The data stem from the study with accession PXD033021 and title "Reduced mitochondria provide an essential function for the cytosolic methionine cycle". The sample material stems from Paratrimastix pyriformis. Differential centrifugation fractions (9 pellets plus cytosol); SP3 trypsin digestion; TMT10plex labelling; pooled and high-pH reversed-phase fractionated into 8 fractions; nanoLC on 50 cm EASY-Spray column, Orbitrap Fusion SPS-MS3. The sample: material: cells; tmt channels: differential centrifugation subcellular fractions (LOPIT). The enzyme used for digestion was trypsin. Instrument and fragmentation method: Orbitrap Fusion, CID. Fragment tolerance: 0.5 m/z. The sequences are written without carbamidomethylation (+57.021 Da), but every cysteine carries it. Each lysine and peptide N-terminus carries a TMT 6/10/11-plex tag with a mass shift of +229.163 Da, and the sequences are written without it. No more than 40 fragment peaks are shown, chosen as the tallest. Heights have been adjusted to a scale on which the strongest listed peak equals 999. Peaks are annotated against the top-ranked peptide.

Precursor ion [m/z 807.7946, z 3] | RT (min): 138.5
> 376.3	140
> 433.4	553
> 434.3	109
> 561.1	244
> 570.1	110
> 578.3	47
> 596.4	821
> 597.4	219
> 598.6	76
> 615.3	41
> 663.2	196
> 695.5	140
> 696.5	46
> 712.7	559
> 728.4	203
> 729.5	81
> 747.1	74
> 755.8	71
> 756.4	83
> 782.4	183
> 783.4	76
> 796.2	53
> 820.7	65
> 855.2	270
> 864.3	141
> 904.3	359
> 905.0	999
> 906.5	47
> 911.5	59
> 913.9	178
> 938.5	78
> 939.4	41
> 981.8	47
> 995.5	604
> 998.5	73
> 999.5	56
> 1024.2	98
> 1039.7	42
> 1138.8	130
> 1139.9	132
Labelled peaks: y1 +K = 376.3; y2 +G = 433.4; y3 +Y = 596.4; y4 +V = 695.5; y5 +S = 782.4; y6 +E = 911.5; y7 +S = 998.5; y15^2+ = 904.3; b4 = 615.3; b5 +L = 728.4; b7 +PL = 938.5; b8 +T = 1039.7; b9 +V = 1138.8; b9^2+ = 570.1; b11^2+ +GE = 663.2; b12^2+ +V = 712.7; b13^2+ +S = 756.4; b14^2+ +E = 820.7; b15^2+ +S = 864.3; b16^2+ +V = 913.9; b17^2+ +Y = 995.5; y3-H2O = 578.3; b9-H2O^2+ = 561.1; b13-H2O^2+ = 747.1; b15-H2O^2+ = 855.2; y2 M+1 = 434.3; y4 M+1 = 696.5; b5 M+1 = 729.5; y5 M+1 = 783.4; b7 M+1 = 939.4; y7 M+1 = 999.5
First choice: ATVNLPLTVGEVSESVYGK
How sure: confident, 99%
Mods: only the fixed ones
Theoretical neutral mass: 2420.3568 Da
Matched intensity: 77%
Bonds covered: 13 of 18
Source protein: DUF214 family protein (PAPYR_256, A0ABQ8UV89)
Residues: 279-297
Organism: Paratrimastix pyriformis
Measured neutral mass: 2420.362 Da
Cleavage: one end was not made by the enzyme
Residues the ladder does not order: A1-N4, P6-L7, G10-E11